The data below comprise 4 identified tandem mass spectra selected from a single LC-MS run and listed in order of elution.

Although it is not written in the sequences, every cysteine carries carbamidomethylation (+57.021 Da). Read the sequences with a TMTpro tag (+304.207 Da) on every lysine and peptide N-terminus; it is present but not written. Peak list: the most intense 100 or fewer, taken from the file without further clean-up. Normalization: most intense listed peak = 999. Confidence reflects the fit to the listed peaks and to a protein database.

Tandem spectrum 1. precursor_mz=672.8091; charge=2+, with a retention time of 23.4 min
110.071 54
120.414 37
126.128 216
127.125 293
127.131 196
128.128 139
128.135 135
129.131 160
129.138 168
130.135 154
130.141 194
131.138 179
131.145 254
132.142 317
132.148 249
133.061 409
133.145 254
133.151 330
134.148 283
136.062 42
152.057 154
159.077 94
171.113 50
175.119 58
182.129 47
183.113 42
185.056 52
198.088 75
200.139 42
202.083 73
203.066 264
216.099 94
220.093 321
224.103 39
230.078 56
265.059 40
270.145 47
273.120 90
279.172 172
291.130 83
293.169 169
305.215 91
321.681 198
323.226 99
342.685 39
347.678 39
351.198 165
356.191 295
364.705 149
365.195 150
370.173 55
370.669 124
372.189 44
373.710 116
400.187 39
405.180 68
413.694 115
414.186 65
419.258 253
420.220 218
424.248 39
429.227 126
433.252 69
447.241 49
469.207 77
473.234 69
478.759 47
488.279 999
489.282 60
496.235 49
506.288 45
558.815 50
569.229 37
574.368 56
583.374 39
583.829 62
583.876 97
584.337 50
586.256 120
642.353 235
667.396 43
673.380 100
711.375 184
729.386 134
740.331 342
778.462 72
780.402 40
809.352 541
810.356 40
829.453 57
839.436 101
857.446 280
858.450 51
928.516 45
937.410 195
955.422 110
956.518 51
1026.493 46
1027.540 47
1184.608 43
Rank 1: NS[+79.9663]PGSQVASN
P(correct): 99%
Ions assigned:
126.128  tag reporter
127.125  tag reporter
127.131  tag reporter
128.128  tag reporter
128.135  tag reporter
129.131  tag reporter
129.138  tag reporter
130.135  tag reporter
130.141  tag reporter
131.138  tag reporter
131.145  tag reporter
132.142  tag reporter
132.148  tag reporter
133.145  tag reporter
133.151  tag reporter
134.148  tag reporter
159.077  internal AS
171.113  internal VA
198.088  internal SQ-18
202.083  y2-18
203.066  y2-17
216.099  internal SQ
220.093  y2
265.059  internal S[+79.9663]P
273.120  y3-18
291.130  y3
305.215  whole tag
370.173  internal PGSQ
372.189  y4-18
419.258  b1
488.279  b2-98
489.282  b2-98 isotope
569.229  b2-17
586.256  b2
642.353  b4-98
729.386  b5-98
740.331  b4
809.352  b5-18
810.356  b5-18 isotope
857.446  b6-98
858.450  b6-98 isotope
937.410  b6-18
955.422  b6
956.518  b7-98

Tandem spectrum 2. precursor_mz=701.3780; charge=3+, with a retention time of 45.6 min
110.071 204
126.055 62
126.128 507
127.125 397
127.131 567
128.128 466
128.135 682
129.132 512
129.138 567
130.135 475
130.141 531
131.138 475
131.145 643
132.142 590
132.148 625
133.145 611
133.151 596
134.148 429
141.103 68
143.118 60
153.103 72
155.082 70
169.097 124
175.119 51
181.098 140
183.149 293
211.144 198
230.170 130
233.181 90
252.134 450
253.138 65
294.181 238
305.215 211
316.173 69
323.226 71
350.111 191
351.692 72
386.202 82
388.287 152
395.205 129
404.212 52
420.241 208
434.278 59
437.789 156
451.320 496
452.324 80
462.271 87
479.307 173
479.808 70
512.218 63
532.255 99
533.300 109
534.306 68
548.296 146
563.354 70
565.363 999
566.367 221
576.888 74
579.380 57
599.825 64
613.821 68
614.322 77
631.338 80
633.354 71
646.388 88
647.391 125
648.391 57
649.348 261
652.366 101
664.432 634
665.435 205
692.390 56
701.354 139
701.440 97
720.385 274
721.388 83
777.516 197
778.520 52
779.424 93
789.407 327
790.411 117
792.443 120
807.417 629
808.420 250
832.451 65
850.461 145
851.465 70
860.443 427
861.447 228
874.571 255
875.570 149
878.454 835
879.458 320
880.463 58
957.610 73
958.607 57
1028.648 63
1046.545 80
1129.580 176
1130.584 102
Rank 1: DQTASAPAT[+79.9663]PLVNK as its M+1 isotope
P(correct): 99%
Ions assigned:
126.128  tag reporter
127.125  tag reporter
127.131  tag reporter
128.128  tag reporter
128.135  tag reporter
129.132  tag reporter
129.138  tag reporter
130.135  tag reporter
130.141  tag reporter
131.138  tag reporter
131.145  tag reporter
132.142  tag reporter
132.148  tag reporter
133.145  tag reporter
133.151  tag reporter
134.148  tag reporter
141.103  internal AP-28
169.097  internal AP
183.149  internal PL-28
211.144  internal PL
305.215  whole tag
350.111  internal PAT[+79.9663]
420.241  b1
437.789  y5^2
451.320  y1
452.324  y1 isotope
479.307  y6-98^2
479.808  y6-98^2 isotope
548.296  b2
563.354  y8-98^2
565.363  y2
566.367  y2 isotope
631.338  b3-18
649.348  b3
664.432  y3
665.435  y3 isotope
692.390  a4
720.385  b4
721.388  b4 isotope
777.516  y4
778.520  y4 isotope
779.424  a5
789.407  b5-18
790.411  b5-18 isotope
807.417  b5
808.420  b5 isotope
850.461  a6
851.465  a6 isotope
860.443  b6-18
861.447  b6-18 isotope
874.571  y5
875.570  y5 isotope
878.454  b6
879.458  b6 isotope
880.463  b6 2nd isotope
957.610  y6-98
958.607  y6-98 isotope
1028.648  y7-98
1046.545  b8
1129.580  b9-98
1130.584  b9-98 isotope

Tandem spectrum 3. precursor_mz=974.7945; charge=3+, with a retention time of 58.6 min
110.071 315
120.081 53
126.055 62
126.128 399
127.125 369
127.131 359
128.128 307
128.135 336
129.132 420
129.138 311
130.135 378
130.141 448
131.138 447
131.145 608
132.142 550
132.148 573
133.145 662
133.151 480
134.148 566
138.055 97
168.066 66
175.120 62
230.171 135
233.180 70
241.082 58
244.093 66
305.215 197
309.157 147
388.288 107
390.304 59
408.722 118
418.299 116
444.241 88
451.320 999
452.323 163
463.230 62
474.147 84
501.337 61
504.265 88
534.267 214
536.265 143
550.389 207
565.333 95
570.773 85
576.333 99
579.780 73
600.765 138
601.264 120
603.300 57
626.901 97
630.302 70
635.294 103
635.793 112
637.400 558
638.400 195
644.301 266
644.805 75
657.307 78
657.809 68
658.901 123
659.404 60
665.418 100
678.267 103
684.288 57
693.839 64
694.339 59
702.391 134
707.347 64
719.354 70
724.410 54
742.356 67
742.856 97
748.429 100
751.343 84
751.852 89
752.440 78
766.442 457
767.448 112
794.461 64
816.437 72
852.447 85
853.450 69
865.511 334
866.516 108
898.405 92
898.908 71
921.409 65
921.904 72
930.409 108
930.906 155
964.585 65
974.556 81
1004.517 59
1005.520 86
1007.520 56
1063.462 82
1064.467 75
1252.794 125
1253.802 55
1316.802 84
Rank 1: LM[+15.9949]HNAS[+79.9663]DSEVDQDDVVEWK as its M+1 isotope
P(correct): 95%
Ions assigned:
110.071  imm(H)
126.128  tag reporter
127.125  tag reporter
127.131  tag reporter
128.128  tag reporter
128.135  tag reporter
129.132  tag reporter
129.138  tag reporter
130.135  tag reporter
130.141  tag reporter
131.138  tag reporter
131.145  tag reporter
132.142  tag reporter
132.148  tag reporter
133.145  tag reporter
133.151  tag reporter
134.148  tag reporter
244.093  internal DQ
305.215  whole tag
390.304  a1
408.722  b4^2
418.299  b1
444.241  b5^2
451.320  y1
452.323  y1 isotope
474.147  internal DQDD
501.337  b2-64
536.265  b7-98^2
565.333  b2
579.780  b8-98^2
637.400  y2
638.400  y2 isotope
644.301  b9-98^2
644.805  b9-98^2 isotope
684.288  b9-18^2
693.839  b10-98^2
694.339  b10-98^2 isotope
702.391  b3
719.354  y9^2
748.429  y3-18
751.343  b11-98^2
752.440  b4-64
766.442  y3
767.448  y3 isotope
816.437  b4
865.511  y4
866.516  y4 isotope
930.409  b14-98^2
930.906  b14-98^2 isotope
964.585  y5

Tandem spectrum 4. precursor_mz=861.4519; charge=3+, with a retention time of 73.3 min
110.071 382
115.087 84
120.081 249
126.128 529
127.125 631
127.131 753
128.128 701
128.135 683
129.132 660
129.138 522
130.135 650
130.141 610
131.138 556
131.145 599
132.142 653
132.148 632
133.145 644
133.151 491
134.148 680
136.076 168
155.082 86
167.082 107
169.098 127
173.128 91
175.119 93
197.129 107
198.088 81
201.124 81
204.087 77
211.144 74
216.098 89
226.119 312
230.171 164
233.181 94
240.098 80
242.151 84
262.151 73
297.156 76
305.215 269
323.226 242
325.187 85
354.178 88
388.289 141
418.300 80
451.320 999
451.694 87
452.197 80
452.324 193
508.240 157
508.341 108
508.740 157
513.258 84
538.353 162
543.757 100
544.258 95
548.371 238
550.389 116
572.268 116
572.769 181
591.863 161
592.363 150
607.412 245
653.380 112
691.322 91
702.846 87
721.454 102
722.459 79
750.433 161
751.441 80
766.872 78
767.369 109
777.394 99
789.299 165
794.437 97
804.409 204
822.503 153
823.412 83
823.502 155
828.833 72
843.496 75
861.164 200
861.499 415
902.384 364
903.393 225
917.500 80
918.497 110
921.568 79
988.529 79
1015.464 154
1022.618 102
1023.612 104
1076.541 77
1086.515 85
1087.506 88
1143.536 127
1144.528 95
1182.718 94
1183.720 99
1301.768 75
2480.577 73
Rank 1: SS[+79.9663]DDLLAGMAGGVTVTNGVK as its M+2 isotope
P(correct): 85%
Other contenders: S[+79.9663]SDDLLAGMAGGVTVTNGVK as its M+2 isotope - 15%
The peaks do not settle the modification site.
Ions assigned (best match):
126.128  tag reporter
127.125  tag reporter
127.131  tag reporter
128.128  tag reporter
128.135  tag reporter
129.132  tag reporter
129.138  tag reporter
130.135  tag reporter
130.141  tag reporter
131.138  tag reporter
131.145  tag reporter
132.142  tag reporter
132.148  tag reporter
133.145  tag reporter
133.151  tag reporter
134.148  tag reporter
242.151  internal LAG
305.215  whole tag
451.320  y1
452.324  y1 isotope
550.389  y2
607.412  y3
691.322  b4-98
721.454  y4
722.459  y4 isotope
789.299  b4
804.409  b5-98
822.503  y5
823.502  y5 isotope
902.384  b5
903.393  b5 isotope
917.500  b6-98
918.497  b6-98 isotope
921.568  y6
988.529  b7-98
1015.464  b6
1022.618  y7
1023.612  y7 isotope
1086.515  b7
1143.536  b8

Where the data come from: Sample species: Homo sapiens. Conditions of this sample: strain: HEC-50B; material: cells; time: 12 days culture; extract: phosphopeptides (Fe-NTA enrichment); mixed conditions: wild type and MAPK14 knockout, 2D monolayer and 3D spheroid; fraction: 3. The digestion used trypsin. MS instrument: Orbitrap Exploris 480 | fragmentation: HCD.